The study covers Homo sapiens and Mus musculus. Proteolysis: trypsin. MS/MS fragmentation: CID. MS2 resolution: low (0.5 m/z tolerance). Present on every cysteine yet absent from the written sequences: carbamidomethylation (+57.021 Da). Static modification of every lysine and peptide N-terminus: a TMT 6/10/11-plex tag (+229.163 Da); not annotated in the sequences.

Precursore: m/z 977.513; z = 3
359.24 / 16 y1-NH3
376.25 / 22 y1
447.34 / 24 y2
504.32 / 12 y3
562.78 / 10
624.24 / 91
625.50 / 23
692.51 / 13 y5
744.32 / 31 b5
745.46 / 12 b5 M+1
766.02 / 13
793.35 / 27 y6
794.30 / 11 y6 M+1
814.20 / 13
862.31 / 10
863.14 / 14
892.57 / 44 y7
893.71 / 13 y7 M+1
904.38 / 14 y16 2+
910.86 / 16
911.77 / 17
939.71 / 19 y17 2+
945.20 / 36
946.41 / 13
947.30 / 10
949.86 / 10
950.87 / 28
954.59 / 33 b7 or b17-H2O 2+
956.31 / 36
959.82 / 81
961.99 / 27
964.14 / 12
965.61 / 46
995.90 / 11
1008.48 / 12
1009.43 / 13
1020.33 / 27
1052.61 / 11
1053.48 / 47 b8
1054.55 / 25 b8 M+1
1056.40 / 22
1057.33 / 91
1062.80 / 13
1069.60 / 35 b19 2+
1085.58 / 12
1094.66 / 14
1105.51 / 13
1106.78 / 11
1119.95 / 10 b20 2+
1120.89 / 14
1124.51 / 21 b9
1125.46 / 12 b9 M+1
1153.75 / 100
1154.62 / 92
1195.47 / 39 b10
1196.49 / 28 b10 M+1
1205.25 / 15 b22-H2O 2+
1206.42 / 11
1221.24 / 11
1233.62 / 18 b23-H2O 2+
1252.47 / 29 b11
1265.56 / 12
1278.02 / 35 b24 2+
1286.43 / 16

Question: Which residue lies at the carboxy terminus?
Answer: K, that is, lysine.

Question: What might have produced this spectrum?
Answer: DITNAPLVAAGPCDDEGIVTSTGAK
How sure: confident, 99%

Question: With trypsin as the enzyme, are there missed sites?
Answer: None were missed.

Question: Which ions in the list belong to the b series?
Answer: b5, b8, b9, b10, b11, b19, b20 and b24.

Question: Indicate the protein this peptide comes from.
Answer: Biorientation of chromosomes in cell division protein 1-like 1 (Bod1l, E9Q6J5, Mus musculus), residues 1811 to 1835.

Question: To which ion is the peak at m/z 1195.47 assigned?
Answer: m/z 1195.47 corresponds to b10, i.e. the first 10 residues (DITNAPLVAA), charge 1+.